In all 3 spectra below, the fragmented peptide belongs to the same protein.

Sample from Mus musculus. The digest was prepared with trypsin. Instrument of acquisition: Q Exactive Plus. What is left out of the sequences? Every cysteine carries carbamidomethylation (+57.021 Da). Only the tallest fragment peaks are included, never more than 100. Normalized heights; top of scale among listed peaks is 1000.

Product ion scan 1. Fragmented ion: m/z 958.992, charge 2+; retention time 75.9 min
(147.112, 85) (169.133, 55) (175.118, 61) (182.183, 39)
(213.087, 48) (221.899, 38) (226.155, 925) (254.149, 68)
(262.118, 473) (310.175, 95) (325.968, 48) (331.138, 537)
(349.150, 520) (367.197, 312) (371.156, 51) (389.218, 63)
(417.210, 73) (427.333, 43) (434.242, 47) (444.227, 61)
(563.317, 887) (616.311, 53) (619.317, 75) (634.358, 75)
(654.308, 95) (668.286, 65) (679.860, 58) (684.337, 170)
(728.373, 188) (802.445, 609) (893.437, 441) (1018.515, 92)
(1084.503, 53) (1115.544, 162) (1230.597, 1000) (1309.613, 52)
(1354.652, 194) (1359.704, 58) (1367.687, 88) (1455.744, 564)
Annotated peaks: [(147.11, "y1"), (310.18, "y2"), (367.20, "y3"), (563.32, "y5"), (634.36, "y6"), (802.45, "y8"), (1018.52, "y10"), (1230.60, "y12"), (1455.74, "y14"), (728.37, "y14 2+"), (262.12, "b2"), (349.15, "b3"), (1115.54, "b10"), (1354.65, "b13"), (331.14, "b3-H2O"), (444.23, "b4-H2O"), (213.09, "int PD"), (226.16, "int PK"), (254.15, "int PVG"), (417.21, "int PVGY"), (654.31, "int PKPDSE")]
Likeliest peptide: FNSLPKPDSEPAAPVGYK, probability 99%

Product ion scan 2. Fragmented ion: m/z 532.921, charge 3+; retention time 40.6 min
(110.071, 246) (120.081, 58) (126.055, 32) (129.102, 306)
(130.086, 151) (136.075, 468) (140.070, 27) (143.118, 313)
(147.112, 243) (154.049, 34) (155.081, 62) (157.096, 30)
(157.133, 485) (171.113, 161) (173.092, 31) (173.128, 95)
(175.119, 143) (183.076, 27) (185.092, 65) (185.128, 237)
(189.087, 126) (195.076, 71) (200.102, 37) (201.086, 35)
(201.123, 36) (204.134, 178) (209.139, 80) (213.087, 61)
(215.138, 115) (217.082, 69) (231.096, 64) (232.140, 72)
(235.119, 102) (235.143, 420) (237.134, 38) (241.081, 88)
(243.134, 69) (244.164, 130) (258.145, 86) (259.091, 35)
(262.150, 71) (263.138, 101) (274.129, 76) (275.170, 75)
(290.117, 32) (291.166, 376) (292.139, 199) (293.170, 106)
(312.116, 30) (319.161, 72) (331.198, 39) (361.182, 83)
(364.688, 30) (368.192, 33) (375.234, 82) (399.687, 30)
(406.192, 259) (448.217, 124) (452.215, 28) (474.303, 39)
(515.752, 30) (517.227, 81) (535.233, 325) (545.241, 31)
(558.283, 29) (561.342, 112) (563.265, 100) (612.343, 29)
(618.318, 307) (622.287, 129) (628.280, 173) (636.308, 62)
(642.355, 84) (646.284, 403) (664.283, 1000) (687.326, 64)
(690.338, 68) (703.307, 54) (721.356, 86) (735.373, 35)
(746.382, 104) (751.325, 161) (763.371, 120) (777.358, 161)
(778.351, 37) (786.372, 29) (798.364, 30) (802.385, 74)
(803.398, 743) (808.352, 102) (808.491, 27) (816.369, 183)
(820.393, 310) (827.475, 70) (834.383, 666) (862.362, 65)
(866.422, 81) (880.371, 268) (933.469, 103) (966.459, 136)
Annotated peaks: [(147.11, "y1"), (204.13, "y2"), (291.17, "y3"), (406.19, "y4"), (535.23, "y5"), (664.28, "y6"), (777.36, "y7"), (834.38, "y8"), (155.08, "b2"), (292.14, "b3"), (763.37, "b8"), (820.39, "b9"), (933.47, "b10"), (129.10, "y1-H2O"), (130.09, "y1-NH3"), (517.23, "y5-H2O"), (816.37, "y8-H2O"), (274.13, "b3-H2O"), (545.24, "b6-H2O"), (802.39, "b9-H2O"), (735.37, "a8"), (258.15, "int TVG"), (110.07, "immonium H")]
Likeliest peptide: GPHPSSTVGLEEDSGK, probability 99%
Probably co-isolated: VYGQGLSEGR (2+, m/z 533.27): y1 175.12, y2 232.14, b2 263.14, y3 361.18, b4 448.22, y6 618.32, y7 746.38, y8 803.40, y9 966.46

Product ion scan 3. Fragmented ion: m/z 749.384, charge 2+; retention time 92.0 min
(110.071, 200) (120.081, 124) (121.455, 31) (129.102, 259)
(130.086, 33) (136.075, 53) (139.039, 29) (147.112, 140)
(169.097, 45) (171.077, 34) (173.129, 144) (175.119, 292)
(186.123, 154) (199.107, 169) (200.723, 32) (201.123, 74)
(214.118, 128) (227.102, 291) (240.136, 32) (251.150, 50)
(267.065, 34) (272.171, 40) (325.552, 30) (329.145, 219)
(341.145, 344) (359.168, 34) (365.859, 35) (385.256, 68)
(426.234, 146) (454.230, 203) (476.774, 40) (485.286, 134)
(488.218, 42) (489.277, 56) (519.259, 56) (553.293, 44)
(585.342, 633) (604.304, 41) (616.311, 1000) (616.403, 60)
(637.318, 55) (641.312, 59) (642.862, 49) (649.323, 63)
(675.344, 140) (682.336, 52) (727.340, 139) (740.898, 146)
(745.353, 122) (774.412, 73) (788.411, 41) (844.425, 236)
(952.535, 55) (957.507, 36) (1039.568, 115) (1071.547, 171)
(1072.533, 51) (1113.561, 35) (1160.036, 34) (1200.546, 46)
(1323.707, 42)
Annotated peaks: [(147.11, "y1"), (519.26, "y5"), (616.31, "y6"), (745.35, "y7"), (844.43, "y8"), (957.51, "y9"), (1071.55, "y10"), (649.32, "y12 2+"), (201.12, "b2"), (129.10, "y1-H2O"), (130.09, "y1-NH3"), (186.12, "y2-H2O"), (727.34, "y7-H2O"), (637.32, "b6-NH3"), (173.13, "a2"), (341.15, "int PEN"), (454.23, "int LPEN"), (553.29, "int PENIV"), (682.34, "int PENIVE")]
Likeliest peptide: SLPENIVEPPMSGK, probability 99%

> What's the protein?
Pleckstrin homology domain-containing family G member 3 (Plekhg3, Q4VAC9).

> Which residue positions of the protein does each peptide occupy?
FNSLPKPDSEPAAPVGYK (878-895), SLPENIVEPPMSGK (1201-1214), GPHPSSTVGLEEDSGK (1272-1287).

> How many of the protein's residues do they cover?
Coverage 4% (48/1341 residues).